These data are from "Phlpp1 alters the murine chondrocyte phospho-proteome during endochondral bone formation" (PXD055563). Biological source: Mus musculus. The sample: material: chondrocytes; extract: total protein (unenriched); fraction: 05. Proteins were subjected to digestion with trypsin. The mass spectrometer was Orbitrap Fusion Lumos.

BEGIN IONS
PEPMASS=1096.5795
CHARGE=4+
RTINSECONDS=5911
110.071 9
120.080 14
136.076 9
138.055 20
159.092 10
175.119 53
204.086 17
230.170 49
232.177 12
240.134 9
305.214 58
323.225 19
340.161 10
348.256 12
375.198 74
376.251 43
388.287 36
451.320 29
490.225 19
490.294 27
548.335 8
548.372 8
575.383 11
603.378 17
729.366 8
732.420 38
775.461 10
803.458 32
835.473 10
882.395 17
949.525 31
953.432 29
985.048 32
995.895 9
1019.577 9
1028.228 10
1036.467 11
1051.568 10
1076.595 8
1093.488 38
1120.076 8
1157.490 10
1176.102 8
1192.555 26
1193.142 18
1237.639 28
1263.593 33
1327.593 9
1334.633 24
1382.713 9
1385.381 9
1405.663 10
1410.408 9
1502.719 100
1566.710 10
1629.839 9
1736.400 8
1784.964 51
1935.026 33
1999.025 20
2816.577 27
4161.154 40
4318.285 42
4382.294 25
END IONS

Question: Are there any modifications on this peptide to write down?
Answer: Yes: a TMTpro tag on the N-terminus, a TMTpro tag on K10, a TMTpro tag on K18 and oxidation on M25.

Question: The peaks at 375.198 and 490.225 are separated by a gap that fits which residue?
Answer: Here the gap is 115.027, a match for aspartate (D) with its residue mass of 115.027.

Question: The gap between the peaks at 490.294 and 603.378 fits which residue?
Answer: The spacing comes out at 113.084. That corresponds to leucine or isoleucine (L/I), residue mass 113.084.

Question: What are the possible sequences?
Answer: (tmtpro)-ANLEAFTADK(tmtpro)DIAITSDK(tmtpro)PAAAVGM(ox)AGSFTDAER (confidence 0.99)

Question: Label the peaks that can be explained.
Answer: 120.080 (imm. F), 175.119 (y1), 240.134 (internal PAA), 305.214 (cleaved tag), 348.256 (a1), 375.198 (y3), 376.251 (b1), 490.225 (y4), 490.294 (b2), 548.335 (internal DK(tmtpro)), 575.383 (a3), 603.378 (b3), 732.420 (b4), 775.461 (a5), 803.458 (b5), 835.473 (b10++), 882.395 (y8), 949.525 (b12++), 953.432 (y9), 985.048 (b13++), 995.895 (b20+++), 1019.577 (b21+++), 1036.467 (y10-CH4SO), 1051.568 (b7), 1093.488 (y11-CH4SO), 1157.490 (y11), 1192.555 (y12-CH4SO), 1193.142 (b17++), 1237.639 (b9), 1263.593 (y13-CH4SO), 1327.593 (y13), 1334.633 (y14-CH4SO), 1405.663 (y15-CH4SO), 1502.719 (y16-CH4SO), 1566.710 (y16), 1784.964 (b11), 1935.026 (y17-CH4SO), 1999.025 (y17)

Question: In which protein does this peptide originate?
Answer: Kinesin-1 heavy chain (Kif5b, Q61768), residues 385 to 418.

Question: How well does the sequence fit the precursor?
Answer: Theoretical m/z = 1096.5794, thus error = +0.1 ppm.

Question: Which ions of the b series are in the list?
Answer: b1, b2, b3, b4, b5, b7, b9, b10, b11, b12, b13, b17, b20 and b21.